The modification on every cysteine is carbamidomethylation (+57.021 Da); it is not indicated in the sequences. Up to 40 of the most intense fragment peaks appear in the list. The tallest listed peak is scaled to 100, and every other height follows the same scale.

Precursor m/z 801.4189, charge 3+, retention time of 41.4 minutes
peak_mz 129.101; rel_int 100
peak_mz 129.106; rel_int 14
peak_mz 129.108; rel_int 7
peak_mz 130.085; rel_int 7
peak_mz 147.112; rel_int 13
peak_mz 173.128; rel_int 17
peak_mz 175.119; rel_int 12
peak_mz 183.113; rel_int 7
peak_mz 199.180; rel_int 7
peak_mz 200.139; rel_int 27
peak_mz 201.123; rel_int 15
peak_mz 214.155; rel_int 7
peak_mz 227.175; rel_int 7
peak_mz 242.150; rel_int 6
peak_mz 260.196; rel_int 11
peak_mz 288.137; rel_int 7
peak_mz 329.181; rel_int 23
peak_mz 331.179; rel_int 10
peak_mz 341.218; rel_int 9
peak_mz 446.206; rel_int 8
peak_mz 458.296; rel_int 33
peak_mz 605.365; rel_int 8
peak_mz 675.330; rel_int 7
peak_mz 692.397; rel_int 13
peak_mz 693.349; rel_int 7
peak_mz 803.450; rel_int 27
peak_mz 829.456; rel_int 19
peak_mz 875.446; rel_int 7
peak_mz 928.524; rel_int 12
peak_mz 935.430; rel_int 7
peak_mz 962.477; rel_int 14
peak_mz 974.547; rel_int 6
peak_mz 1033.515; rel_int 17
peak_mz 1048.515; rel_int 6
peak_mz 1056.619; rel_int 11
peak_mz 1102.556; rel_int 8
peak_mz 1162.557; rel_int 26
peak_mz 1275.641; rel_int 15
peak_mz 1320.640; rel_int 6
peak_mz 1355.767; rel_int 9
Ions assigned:
129.10  y1-H2O
130.09  y1-NH3
147.11  y1
183.11  b2-NH3
200.14  b2
260.20  y2
331.18  b3
446.21  b4
458.30  y4
605.37  y5
692.40  y6
829.46  y7
928.52  y8
1056.62  y9
1355.77  y12
Top candidate: AKMDSTANEVEAVKVHSFPTLK
Reliability: 99%
Elemental formula: C105H172N28O34S
Share of listed intensity explained: 50%
Backbone bonds with an ion: 12 of 21
Protein: Protein disulfide-isomerase (P4HB, P07237)
Residues: 423-444
Organism: Homo sapiens
Neutral mass: 2401.235 Da

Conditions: Taxonomy: Homo sapiens. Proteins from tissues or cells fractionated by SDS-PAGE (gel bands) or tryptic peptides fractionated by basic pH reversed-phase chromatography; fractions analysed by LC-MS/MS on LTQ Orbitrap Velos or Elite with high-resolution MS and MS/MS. The sample: clinical group: histologically normal; time: fetal; material: liver; extract: basic reversed-phase peptide fractionation; method: basic reversed-phase fractionation, LTQ Orbitrap Elite; fraction: 15. Precursor fragmentation: HCD.